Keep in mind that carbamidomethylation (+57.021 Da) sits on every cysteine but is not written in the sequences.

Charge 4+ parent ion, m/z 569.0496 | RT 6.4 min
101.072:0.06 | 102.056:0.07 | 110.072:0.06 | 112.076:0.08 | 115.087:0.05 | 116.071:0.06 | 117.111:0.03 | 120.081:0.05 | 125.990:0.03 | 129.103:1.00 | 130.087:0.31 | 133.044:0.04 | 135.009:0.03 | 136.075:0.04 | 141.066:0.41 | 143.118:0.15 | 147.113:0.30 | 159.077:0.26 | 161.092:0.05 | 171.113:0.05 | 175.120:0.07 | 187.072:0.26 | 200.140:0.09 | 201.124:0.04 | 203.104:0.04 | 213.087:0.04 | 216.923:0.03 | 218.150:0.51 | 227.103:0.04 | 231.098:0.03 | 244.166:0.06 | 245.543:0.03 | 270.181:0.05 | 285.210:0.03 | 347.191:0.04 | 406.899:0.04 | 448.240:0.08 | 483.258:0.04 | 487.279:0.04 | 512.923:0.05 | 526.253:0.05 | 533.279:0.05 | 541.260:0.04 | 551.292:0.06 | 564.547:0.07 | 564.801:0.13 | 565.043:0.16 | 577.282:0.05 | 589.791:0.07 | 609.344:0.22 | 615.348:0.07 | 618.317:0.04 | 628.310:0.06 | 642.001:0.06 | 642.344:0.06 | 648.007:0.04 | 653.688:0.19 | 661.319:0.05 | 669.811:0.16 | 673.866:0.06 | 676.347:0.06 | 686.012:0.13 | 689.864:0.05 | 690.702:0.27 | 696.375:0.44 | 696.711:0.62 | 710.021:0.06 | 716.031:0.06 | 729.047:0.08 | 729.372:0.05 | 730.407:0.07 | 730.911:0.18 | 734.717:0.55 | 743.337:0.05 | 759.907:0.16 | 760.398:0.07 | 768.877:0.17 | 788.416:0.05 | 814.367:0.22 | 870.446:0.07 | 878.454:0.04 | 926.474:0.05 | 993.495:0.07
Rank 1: ADQDRLDLEERKKVETEAK
Assignment confidence: very high
Close rivals: none
Precursor mass error: +1.5 ppm
Share of listed intensity explained: 61%
Backbone bonds with an ion: 13 of 18
Source protein: Structural maintenance of chromosomes protein 1A (SMC1A, Q14683)
Protein positions: 402-420
Neutral mass: 2272.169 Da
Residues the ladder does not order: R5-D7, E10-K13
What each peak is: 101.072 [Imm-Q] | 102.056 [Imm-E] | 129.103 [y1-H2O] | 130.087 [y1-NH3] | 147.113 [y1] | 159.077 [a2] | 187.072 [b2] | 200.140 [y2-H2O] | 201.124 [y2-NH3] | 203.104 [ET-CO internal] | 213.087 [ET-H2O internal] | 218.150 [y2] | 231.098 [ET internal] | 347.191 [y3] | 448.240 [y4] | 487.279 [y12+++] | 533.279 [b13+++] | 551.292 [y18++++] | 564.547 [precursor-H2O++++] | 564.801 [precursor-H2O++++ isotope] | 577.282 [y5] | 609.344 [y10++] | 615.348 [y15+++] | 653.688 [y16+++] | 673.866 [y11++] | 676.347 [y6] | 686.012 [b17+++] | 696.375 [y17+++] | 696.711 [y17+++ isotope] | 730.407 [y12++] | 734.717 [y18+++] | 814.367 [b7]

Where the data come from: Taxon: Homo sapiens. Sample conditions: material: peripheral blood mononuclear cells; treatment: inflammatory stimulation plus dexamethasone; extract: nuclear proteins; method: Q Exactive LC-MS/MS. Protease used: trypsin. Frag. method: HCD.